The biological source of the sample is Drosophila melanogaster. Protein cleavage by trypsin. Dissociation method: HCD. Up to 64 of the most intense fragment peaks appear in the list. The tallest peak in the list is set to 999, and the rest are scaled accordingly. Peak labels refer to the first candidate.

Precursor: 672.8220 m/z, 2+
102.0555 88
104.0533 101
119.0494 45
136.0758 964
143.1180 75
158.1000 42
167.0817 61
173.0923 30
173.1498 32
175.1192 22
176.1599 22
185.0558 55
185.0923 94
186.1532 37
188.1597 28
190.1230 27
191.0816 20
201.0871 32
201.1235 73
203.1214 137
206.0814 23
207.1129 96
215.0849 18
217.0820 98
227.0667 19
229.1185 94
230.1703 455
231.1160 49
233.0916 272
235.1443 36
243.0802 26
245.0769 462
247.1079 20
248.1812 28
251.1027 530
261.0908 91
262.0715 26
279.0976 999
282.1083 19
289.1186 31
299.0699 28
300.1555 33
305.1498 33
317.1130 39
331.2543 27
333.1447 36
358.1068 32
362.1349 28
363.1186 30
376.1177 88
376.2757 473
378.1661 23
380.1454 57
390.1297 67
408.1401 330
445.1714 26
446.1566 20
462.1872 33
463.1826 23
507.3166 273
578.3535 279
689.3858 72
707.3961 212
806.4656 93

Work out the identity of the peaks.
376.2757 (y1 +K(+229.16)), 507.3166 (y2 +M), 578.3535 (y3 +A), 707.3961 (y4 +E), 806.4656 (y5 +V), 279.0976 (b2 +YD), 408.1401 (b3 +E), 689.3858 (y4-H2O), 390.1297 (b3-H2O), 251.1027 (a2), 380.1454 (a3), 173.0923 (internal EA-CO), 201.0871 (internal EA), 201.1235 (internal VE-CO), 203.1214 (internal MV-CO), 217.0820 (internal DE-CO), 227.0667 (internal DE-H2O), 229.1185 (internal VE), 231.1160 (internal MV), 243.0802 (internal EM-H2O), 245.0769 (internal DE), 261.0908 (internal EM), 300.1555 (internal VEA), 358.1068 (internal DEM-H2O), 376.1177 (internal DEM), 102.0555 (Imm-E), 104.0533 (Imm-M), 136.0758 (Imm-Y), 230.1703 (cleaved tag)

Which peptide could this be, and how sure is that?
{"YDEMVEAMK(+229.16)": "near certain"}

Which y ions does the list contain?
y1, y2, y3, y4 and y5.

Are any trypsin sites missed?
The peptide contains none.

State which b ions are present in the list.
b2 and b3.